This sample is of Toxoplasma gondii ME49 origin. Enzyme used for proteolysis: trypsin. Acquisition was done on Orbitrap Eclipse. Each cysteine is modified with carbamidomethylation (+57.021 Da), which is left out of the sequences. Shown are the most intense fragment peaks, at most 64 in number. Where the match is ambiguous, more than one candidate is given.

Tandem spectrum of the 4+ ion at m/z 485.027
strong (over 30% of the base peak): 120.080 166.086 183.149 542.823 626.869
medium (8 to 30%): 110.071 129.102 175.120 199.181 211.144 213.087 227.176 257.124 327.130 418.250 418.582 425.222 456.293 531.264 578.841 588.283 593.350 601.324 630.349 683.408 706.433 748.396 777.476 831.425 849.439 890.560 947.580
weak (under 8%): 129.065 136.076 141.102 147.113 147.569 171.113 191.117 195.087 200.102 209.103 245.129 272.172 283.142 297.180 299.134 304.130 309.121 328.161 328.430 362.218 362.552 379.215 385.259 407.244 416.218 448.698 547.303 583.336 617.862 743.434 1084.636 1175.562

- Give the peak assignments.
  y1 +R 175.120
y2 +P 272.172
y3 +L 385.259
y4 +A 456.293
y5 +H 593.350
y5++ 297.180
y6 +I 706.433
y7 +A 777.476
y8 +L 890.560
y9 +G 947.580
y10 +H 1084.636
y10++ 542.823
y10+++ 362.218
y12++ +PA 626.869
y12+++ 418.250
y13++ +L 683.408
b2 +GA 129.065
b3 +Q 257.124
b4 +A 328.161
internal GL 171.113
internal PL-CO 183.149
internal HG 195.087
internal AQ 200.102
internal AH 209.103
internal PL 211.144
internal FP 245.129
internal PAHGLA 547.303
immonium H 110.071
immonium F 120.080
y10+++ iso1 362.552
y12+++ iso1 418.582

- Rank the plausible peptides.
  GAQAFPLPAHGLAIHALPR
Est. probability: 99%
Next best: none found

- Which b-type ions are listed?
  b2, b3 and b4.